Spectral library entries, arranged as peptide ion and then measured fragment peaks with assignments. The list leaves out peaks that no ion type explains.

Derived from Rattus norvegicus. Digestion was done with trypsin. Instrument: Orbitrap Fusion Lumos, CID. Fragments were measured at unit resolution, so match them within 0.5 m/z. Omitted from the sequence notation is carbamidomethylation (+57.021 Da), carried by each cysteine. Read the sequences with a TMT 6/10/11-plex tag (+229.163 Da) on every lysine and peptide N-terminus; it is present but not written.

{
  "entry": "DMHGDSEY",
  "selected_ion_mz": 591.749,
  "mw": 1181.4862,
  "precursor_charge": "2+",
  "mz": [293.11, 345.16, 393.19, 427.65, 436.71, 476.20, 492.27, 501.27, 552.23, 570.11, 582.72, 613.28, 670.19, 707.24, 785.37, 838.31, 872.39, 1001.41],
  "i": [3.6, 6.7, 20.6, 11.0, 20.9, 5.4, 64.5, 100.0, 4.0, 3.0, 35.4, 18.8, 5.1, 3.0, 13.9, 4.6, 5.4, 2.8],
  "label": ["y2-H2O+", "b1+", "b5++", "b6-H2O++", "b6++", "b2+", "b7-H2O++", "b7++", "y5-H2O+", "y5+", "parent-H2O++", "b3+", "b4+", "y6+", "b5+", "y7+", "b6+", "b7+"]
}
Conf.: almost certain